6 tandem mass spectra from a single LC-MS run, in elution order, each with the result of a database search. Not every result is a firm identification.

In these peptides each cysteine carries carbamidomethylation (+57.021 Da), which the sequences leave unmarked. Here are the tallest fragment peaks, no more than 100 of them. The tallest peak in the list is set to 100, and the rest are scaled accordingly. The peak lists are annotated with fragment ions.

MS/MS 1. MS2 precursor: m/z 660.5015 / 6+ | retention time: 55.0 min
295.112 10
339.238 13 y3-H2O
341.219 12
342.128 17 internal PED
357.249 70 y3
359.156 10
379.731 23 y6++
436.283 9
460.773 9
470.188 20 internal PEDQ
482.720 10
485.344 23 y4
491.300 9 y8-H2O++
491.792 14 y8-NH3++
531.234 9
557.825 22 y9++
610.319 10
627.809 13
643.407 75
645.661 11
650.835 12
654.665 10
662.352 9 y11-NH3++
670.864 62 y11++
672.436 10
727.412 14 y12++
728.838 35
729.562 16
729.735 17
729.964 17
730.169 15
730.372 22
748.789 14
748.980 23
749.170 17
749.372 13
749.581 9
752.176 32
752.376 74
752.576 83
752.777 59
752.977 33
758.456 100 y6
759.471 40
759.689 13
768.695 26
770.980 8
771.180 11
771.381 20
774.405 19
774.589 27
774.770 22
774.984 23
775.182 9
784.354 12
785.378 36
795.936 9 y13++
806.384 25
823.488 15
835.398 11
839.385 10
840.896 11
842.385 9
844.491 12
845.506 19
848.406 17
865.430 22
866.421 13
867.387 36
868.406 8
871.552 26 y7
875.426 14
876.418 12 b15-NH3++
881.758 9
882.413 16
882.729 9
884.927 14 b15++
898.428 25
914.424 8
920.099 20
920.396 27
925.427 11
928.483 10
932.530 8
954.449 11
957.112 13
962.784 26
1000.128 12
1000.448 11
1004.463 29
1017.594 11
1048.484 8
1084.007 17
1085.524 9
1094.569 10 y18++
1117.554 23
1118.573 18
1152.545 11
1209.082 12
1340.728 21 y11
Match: AQITRPEYDEIHSDLPEWNAHIPEDQLSWKPLK at M+2
Chance of being right: 90%
Theoretical neutral mass: 3954.9541 Da
Share of listed intensity explained: 24%
Species: Psylliodes chrysocephalus

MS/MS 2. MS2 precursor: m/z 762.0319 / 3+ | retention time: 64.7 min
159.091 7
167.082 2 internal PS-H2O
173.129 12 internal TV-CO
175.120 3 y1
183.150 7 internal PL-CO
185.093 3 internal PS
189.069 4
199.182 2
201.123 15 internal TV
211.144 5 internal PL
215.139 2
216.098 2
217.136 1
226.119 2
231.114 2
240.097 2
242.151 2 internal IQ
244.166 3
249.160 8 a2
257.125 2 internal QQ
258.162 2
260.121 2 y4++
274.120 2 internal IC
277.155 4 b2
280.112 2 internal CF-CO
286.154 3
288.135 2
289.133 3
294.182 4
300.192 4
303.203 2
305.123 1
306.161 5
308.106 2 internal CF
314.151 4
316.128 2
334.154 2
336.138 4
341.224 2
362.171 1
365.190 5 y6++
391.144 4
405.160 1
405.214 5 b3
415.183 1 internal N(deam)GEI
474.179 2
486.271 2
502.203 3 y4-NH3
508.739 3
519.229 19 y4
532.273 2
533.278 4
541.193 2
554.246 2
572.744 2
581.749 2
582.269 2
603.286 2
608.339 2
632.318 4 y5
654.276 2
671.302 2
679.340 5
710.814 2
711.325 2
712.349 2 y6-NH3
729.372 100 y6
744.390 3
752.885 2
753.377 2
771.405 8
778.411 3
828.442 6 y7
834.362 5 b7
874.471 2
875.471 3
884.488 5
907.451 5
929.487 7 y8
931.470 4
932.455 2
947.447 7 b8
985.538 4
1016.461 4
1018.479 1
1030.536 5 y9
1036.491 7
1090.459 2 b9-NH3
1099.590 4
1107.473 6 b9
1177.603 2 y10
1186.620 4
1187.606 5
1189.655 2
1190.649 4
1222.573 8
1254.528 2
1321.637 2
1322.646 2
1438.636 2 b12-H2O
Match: YIQQN(deam)GEICFTTVPLPSCR
Chance of being right: 95%
Theoretical neutral mass: 2283.0664 Da
Share of listed intensity explained: 56%
Species: Psylliodes chrysocephalus

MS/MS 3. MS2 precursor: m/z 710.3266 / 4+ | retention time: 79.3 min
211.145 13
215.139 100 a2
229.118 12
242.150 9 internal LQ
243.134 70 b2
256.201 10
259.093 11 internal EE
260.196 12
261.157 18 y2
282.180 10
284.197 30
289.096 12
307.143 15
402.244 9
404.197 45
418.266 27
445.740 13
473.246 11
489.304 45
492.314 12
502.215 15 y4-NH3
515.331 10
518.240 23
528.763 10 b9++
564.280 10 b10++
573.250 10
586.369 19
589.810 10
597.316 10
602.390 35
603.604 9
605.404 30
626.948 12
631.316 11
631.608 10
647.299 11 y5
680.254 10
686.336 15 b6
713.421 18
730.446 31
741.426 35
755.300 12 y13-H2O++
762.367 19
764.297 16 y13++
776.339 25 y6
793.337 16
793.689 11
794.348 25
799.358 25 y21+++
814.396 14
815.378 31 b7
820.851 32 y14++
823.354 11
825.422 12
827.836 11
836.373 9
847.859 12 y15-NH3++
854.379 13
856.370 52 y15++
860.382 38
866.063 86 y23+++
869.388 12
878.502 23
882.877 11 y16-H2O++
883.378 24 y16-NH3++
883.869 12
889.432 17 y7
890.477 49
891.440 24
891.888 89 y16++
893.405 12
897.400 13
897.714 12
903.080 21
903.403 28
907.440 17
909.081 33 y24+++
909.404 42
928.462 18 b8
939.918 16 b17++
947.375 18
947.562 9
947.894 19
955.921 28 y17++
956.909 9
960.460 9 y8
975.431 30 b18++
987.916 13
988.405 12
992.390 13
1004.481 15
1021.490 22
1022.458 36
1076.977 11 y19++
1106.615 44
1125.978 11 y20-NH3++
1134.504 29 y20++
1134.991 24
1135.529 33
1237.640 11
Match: LEAEKDELQAALEEAEAALEQEENK with a calcium ion in place of two protons (+37.947 Da) (unlocalised)
Chance of being right: 90%
Species: Psylliodes chrysocephalus

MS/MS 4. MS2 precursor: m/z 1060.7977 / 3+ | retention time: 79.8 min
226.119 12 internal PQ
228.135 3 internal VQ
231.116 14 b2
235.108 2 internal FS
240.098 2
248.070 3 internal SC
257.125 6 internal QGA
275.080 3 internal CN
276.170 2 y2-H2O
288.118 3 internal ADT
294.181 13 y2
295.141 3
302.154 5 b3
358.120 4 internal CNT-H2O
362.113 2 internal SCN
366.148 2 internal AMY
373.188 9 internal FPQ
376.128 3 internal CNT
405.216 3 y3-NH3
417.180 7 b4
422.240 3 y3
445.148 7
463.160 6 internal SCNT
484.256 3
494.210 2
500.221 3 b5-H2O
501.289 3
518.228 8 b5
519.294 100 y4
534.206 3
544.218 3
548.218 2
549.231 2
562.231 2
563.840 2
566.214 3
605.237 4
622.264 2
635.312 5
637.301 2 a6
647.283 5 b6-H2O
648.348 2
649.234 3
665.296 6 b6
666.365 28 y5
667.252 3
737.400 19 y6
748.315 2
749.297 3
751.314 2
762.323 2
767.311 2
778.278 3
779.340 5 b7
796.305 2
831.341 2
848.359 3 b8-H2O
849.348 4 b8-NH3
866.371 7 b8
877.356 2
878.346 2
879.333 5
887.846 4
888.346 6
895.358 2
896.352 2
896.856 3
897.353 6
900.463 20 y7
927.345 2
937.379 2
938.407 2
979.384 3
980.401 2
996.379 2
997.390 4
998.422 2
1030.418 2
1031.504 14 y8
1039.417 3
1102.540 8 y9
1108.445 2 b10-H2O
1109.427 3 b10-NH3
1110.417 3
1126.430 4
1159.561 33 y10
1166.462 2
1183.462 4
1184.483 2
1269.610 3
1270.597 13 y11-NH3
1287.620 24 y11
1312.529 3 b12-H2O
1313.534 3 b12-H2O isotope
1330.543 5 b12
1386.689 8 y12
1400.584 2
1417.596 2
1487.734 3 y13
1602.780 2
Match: MVADTFNSMEGFSCNTVQGAMYAFPQFK at M+2
Chance of being right: 75%
Could also be: MVADTFNSMEGFSCN(deam)TVQGAMYAFPQFK at M+1 (prob. 25%)
Deamidation and a 13C precursor both add about 1 Da.
Species: Psylliodes chrysocephalus

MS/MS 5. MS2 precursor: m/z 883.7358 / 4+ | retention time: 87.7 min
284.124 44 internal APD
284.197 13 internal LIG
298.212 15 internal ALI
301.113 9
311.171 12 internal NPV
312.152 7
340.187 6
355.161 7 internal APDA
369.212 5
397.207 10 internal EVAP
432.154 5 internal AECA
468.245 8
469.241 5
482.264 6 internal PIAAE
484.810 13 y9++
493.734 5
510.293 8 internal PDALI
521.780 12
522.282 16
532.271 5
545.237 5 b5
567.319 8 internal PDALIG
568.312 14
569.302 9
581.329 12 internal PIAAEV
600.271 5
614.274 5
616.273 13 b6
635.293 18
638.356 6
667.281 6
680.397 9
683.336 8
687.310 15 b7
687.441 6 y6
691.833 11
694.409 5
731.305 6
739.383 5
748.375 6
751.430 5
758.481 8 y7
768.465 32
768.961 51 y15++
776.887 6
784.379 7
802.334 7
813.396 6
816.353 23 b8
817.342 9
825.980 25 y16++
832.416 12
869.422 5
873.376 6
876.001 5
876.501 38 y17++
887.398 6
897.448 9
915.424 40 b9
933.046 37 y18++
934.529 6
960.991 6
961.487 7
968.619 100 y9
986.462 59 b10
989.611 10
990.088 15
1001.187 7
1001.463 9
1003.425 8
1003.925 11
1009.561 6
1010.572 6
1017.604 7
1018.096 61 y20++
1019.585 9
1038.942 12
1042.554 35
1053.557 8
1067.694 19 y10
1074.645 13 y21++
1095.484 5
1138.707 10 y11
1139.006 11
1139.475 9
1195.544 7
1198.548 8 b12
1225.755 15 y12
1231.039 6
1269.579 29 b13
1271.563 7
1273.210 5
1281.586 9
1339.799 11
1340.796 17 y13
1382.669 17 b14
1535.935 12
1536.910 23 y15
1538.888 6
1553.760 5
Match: ALAECAAEVAPDALIGIITNPVN(deam)SAVPIAAEVLKK at M+2
Chance of being right: 70%
Could also be: ALAECAAEVAPDALIGIITN(deam)PVNSAVPIAAEVLKK at M+2 (prob. 20%)
Species: Psylliodes chrysocephalus

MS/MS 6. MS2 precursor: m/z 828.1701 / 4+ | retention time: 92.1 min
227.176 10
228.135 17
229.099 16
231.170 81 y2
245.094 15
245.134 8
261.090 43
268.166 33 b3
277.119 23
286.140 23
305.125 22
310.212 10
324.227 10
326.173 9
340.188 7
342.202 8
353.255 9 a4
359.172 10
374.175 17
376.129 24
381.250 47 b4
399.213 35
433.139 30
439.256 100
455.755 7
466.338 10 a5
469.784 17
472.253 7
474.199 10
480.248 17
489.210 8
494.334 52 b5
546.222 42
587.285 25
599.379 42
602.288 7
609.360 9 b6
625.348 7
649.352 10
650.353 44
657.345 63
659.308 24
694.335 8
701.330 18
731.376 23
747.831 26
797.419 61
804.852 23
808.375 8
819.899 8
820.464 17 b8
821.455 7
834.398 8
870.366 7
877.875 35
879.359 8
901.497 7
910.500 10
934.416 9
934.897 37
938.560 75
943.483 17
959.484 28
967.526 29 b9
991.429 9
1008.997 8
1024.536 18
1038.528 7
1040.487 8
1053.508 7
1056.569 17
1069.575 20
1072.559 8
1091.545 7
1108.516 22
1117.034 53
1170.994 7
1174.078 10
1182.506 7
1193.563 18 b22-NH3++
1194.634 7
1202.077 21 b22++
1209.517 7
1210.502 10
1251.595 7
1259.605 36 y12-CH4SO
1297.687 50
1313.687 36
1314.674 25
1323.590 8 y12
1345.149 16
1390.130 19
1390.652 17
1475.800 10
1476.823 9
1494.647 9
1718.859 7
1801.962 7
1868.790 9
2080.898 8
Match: GLPLIDPNFINPSQMHLPSDSEIGDM(ox)EIIV at M+2
Chance of being right: 65%
Could also be: GLPLIDPNFINPSQM(ox)HLPSDSEIGDMEIIV at M+2 (prob. 20%)
The doubt is over which residue is modified.
Species: Psylliodes chrysocephalus

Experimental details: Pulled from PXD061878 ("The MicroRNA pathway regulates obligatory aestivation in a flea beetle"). Organism: Psylliodes chrysocephalus. The study asks whether the microRNA pathway regulates obligatory summer dormancy (aestivation) in the cabbage stem flea beetle. Female adults fed dsRNA against Dicer-1 and Drosha, or control dsRNA against GFP, were sampled before aestivation (5 days) and during aestivation (15 days), with controls also at 30 days. Whole-body proteomes were compared by label-free quantification. Recorded for this sample: material: whole body, adult females (pool of 4). Protease: trypsin. Fragmentation by HCD; spectra measured on Q Exactive.